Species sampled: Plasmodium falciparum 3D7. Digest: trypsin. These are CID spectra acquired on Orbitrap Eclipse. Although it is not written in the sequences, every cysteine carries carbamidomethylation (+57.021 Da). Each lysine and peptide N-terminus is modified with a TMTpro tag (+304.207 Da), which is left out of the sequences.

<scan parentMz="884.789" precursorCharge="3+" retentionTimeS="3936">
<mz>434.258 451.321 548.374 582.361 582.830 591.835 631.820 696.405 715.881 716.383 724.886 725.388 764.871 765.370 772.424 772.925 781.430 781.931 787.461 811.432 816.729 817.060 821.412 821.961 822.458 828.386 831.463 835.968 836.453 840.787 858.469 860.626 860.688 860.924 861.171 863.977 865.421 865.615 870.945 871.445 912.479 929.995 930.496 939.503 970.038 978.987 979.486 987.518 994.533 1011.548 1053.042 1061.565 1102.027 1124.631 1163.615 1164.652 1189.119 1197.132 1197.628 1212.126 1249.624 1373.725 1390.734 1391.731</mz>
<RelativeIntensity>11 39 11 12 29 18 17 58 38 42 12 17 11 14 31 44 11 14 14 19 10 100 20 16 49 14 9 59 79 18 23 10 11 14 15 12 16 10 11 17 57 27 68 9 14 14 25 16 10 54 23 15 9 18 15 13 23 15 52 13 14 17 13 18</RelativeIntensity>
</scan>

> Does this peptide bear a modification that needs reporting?
Yes, phosphorylation on S3.

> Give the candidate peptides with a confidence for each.
ENS[Phospho]KDEHIVTDNMK (very high, 99%)

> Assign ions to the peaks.
696.405 (y3) | 912.479 (y5) | 1011.548 (y6) | 772.925 (b8-98^2 M+1) | 716.383 (b7-98^2 M+1) | 451.321 (y1) | 715.881 (b7-98^2) | 772.424 (b8-98^2) | 582.830 (b5-98^2) | 929.995 (b11-98^2) | 979.486 (b11^2 M+1) | 1053.042 (y12^2) | 821.412 (b8^2) | 811.432 (y4) | 1391.731 (y9 M+1) | 1124.631 (y7) | 631.820 (b5^2) | 871.445 (b9^2 M+1) | 821.961 (b9-98^2) | 978.987 (b11^2) | 765.370 (b7^2 M+1) | 1390.734 (y9) | 1164.652 (b5-98) | 582.361 (y2) | 434.258 (b1) | 764.871 (b7^2) | 870.945 (b9^2)

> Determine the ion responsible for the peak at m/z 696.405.
What appears at m/z 696.405 is y3, namely the last 3 residues (NMK), charge 1+.

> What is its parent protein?
tRNA (guanine-N(7)-)-methyltransferase (PF3D7_1127300, Q8II90), residues 60 to 73.

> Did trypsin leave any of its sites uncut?
1; cleavage was missed after K4.

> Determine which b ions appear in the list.
b1, b5, b7, b8, b9 and b11.